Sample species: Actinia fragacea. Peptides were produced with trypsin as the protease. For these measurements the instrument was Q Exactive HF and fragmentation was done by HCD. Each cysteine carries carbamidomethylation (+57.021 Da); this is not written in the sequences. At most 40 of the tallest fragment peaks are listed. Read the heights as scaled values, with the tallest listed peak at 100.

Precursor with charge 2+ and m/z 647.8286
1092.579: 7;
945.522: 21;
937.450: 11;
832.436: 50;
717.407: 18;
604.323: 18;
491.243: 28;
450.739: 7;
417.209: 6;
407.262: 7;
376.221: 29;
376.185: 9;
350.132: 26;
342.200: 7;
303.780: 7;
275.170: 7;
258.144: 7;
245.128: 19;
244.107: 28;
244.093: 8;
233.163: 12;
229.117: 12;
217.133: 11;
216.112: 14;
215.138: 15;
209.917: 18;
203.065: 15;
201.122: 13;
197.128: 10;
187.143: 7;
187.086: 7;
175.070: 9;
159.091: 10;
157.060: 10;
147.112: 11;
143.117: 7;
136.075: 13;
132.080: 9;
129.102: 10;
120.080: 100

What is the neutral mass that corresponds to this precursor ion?
M = (m/z − 1.00728) × 2 = 1293.643 Da.

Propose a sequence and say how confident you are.
SDFLDLLSEQK
How sure: confident

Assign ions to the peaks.
y_1 at 147.112, y_2 at 275.170, y_4 at 491.243, y_5 at 604.323, y_6 at 717.407, y_7 at 832.436, y_8 at 945.522, y_9 at 1092.579, b_2 at 203.065, b_3 at 350.132, y_1-H2O at 129.102, y_2-NH3 at 258.144, a_2 at 175.070, internal LS at 201.122, internal LD at 229.117, internal LDL at 342.200, internal DFL at 376.185, imm(F) at 120.080

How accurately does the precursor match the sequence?
The error is -2.0 ppm, given a calculated m/z of 647.8299.

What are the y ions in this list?
y1, y2, y4, y5, y6, y7, y8 and y9.

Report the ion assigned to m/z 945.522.
Assignment for m/z 945.522: y_8, i.e. the last 8 residues (LDLLSEQK), charge 1+.

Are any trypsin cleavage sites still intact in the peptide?
Zero.